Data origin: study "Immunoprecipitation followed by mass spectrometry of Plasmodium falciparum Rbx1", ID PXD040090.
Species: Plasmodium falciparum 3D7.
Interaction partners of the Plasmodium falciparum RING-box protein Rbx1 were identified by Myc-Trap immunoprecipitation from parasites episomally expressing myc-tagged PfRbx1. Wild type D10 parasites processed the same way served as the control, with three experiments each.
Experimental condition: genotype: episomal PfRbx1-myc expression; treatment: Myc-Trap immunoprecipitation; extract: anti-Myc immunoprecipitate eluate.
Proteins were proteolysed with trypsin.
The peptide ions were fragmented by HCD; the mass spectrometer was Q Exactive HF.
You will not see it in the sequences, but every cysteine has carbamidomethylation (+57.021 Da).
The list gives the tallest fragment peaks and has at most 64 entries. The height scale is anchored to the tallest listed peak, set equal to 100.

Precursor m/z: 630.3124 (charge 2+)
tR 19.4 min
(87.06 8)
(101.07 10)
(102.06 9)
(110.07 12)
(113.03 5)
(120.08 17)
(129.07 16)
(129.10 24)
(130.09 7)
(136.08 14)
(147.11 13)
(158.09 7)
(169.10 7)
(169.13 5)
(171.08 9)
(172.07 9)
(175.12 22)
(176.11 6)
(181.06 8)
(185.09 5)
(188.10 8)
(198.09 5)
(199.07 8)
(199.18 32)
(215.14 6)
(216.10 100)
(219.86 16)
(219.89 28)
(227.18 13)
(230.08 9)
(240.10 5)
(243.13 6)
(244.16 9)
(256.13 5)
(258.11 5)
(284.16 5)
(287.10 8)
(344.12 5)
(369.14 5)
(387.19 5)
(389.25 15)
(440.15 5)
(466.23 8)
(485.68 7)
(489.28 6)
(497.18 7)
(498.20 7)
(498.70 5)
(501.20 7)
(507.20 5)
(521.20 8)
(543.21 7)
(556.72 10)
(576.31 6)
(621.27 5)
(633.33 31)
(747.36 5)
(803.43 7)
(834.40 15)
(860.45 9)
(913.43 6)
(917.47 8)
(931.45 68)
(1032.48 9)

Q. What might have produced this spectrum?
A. TNIPSNEDLTR
Probability: 0.99

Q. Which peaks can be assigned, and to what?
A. 87.06 (immonium N) | 102.06 (immonium E) | 158.09 (y1-NH3+) | 175.12 (y1+) | 188.10 (a2+) | 198.09 (b2-H2O+) | 199.07 (b2-NH3+) | 216.10 (b2+) | 389.25 (y3+) | 466.23 (y8++) | 543.21 (internal PSNED) | 834.40 (y7+) | 913.43 (y8-H2O+) | 931.45 (y8+)